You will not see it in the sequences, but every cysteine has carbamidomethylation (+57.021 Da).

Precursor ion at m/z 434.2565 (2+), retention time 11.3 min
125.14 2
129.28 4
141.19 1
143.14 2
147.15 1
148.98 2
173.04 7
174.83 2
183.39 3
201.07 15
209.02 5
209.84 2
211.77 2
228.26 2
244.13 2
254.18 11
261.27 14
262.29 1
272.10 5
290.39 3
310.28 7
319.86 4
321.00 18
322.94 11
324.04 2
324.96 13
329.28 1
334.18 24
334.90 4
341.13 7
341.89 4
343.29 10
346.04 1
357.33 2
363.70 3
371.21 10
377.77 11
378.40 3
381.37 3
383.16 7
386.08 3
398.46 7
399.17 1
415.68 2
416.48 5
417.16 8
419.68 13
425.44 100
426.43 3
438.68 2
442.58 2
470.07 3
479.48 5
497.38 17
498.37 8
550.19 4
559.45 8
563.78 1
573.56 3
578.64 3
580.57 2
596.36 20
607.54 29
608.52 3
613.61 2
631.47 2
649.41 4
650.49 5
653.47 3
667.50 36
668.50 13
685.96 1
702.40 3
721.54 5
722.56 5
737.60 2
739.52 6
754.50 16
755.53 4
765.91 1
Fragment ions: 129.28 y1-H2O, 201.07 b2, 254.18 b3-H2O, 261.27 y2, 272.10 b3, 334.18 y6^2+, 343.29 a4, 371.21 b4, 377.77 y7^2+, 398.46 y3, 425.44 precursor-H2O^2+, 497.38 y4, 596.36 y5, 607.54 b6, 608.52 b6 isotope, 650.49 y6-NH3, 667.50 y6, 668.50 y6 isotope, 721.54 b7, 754.50 y7, 755.53 y7 isotope
Proposed sequence: ISAVVHNK, 0.99
Modified residues: none | Elemental formula: C38H66N12O11 | Calculated mass: 866.4974 Da | Share of listed intensity explained: 61% | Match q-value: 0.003 | Precursor neutral mass: 866.498 Da | Order taken from the database: none

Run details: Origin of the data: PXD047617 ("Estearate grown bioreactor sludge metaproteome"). Experimental condition: organism: bioreactor sludge metagenome; material: anaerobic bioreactor sludge; extract: SDS-PAGE gel fraction, trypsin digest; method: nanoLC-MS/MS, LTQ-Orbitrap. The enzyme used for digestion was trypsin. The method of fragmentation was CID. Fragment tolerance: 0.5 m/z.